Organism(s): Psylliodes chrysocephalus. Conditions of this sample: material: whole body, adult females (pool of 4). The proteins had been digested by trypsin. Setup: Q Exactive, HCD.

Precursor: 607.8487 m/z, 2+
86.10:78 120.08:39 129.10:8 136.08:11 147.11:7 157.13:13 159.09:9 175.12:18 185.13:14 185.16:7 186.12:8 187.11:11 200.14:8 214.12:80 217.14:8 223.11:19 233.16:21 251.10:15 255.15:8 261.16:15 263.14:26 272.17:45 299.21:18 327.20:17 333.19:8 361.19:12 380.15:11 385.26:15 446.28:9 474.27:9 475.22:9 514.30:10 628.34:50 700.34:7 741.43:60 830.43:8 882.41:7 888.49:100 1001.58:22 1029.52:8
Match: GGVIFINEIPR
P(correct): 0.50
Lower-ranked matches: GGVIFLNEIPR [0.50]
Matched peaks for the first candidate: 888.49 (y7), 214.12 (b3), 86.10 (immonium L/I), 741.43 (y6), 628.34 (y5), 272.17 (y2), 120.08 (immonium F), 1001.58 (y8), 233.16 (int. IF-CO), 299.21 (a4), 175.12 (y1), 327.20 (b4), 385.26 (y3), 261.16 (int. IF), 514.30 (y4), 474.27 (b5), 446.28 (a5), 186.12 (a3), 830.43 (b8), 255.15 (y2-NH3)